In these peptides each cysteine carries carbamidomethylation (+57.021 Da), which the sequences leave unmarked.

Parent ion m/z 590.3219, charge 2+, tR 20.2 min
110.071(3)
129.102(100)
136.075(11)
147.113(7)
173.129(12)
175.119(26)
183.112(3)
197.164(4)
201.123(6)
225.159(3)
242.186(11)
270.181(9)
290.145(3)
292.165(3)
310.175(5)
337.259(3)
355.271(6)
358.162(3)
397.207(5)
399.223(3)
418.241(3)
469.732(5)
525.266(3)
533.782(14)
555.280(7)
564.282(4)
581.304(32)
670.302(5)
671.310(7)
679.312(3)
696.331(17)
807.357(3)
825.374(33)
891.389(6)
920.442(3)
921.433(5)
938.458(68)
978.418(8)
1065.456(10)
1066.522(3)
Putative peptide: LKLEDYKDR
How sure: firm, 99%
Elemental formula: C52H86N14O17; Precursor mass error: -0.2 ppm; Explained intensity: 56%; Residues whose order the peaks leave open: none
Peak assignments: {"175.12": "y1", "290.15": "y2", "418.24": "y3", "581.30": "y4", "696.33": "y5", "825.37": "y6", "938.46": "y7", "469.73": "y7++", "533.78": "y8++", "242.19": "b2", "355.27": "b3", "564.28": "y4-NH3", "807.36": "y6-H2O", "920.44": "y7-H2O", "921.43": "y7-NH3", "525.27": "y8-NH3++", "225.16": "b2-NH3", "337.26": "b3-H2O", "292.17": "int(YK)", "358.16": "int(LED)", "136.08": "Y immonium"}

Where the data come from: MS2 fragmentation method: HCD. Material: synthetic peptides.